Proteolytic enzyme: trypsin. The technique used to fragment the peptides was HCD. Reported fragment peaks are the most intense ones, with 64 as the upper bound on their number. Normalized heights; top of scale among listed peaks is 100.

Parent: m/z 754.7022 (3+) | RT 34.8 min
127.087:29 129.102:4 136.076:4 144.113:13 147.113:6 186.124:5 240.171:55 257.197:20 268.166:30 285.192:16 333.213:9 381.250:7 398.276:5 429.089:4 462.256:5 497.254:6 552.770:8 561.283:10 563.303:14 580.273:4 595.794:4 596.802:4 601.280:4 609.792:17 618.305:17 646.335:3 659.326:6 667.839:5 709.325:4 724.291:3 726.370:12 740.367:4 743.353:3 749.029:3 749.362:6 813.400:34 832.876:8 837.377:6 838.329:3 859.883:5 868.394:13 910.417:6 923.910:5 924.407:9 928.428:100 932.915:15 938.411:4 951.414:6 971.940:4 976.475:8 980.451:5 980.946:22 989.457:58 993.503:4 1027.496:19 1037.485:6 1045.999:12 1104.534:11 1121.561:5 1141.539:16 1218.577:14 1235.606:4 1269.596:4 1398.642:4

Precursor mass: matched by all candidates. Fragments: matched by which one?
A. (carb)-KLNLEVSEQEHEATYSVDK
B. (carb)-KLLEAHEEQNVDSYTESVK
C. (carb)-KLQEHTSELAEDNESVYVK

Answer: B
Number of matched b and y ions: 5 for A, 25 for B and 4 for C.

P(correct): 99%
Fragment matches: 928.428 = y8 | 989.457 = y17^2 | 813.400 = y7 | 268.166 = b2-NH3 | 980.946 = y17-NH3^2 | 257.197 = a2 | 1027.496 = y9 | 609.792 = b10-NH3^2 | 618.305 = b10^2 | 285.192 = b2 | 1141.539 = y10 | 932.915 = y16^2 | 1218.577 = b10-NH3 | 563.303 = y5 | 144.113 = a1 | 868.394 = y15^2 | 1045.999 = y18^2 | 726.370 = y6 | 1104.534 = b9-NH3 | 561.283 = b9^2 | 924.407 = y16-NH3^2 | 333.213 = y3 | 832.876 = y14^2 | 976.475 = b8-NH3 | 552.770 = b9-NH3^2 | 381.250 = b3-NH3 | 749.362 = p-NH3^3+i | 497.254 = b8^2 | 910.417 = y8-H2O | 147.113 = y1 | 1037.485 = y18-NH3^2 | 659.326 = b11-NH3^2 | 462.256 = y4 | 398.276 = b3 | 980.451 = y17-H2O^2 | 923.910 = y16-H2O^2 | 1121.561 = b9 | 667.839 = b11^2 | 859.883 = y15-NH3^2 | 136.076 = immonium Y | 1235.606 = b10 | 129.102 = y1-H2O | 1269.596 = y11 | 993.503 = b8 | 1398.642 = y12 | 749.029 = p-NH3^3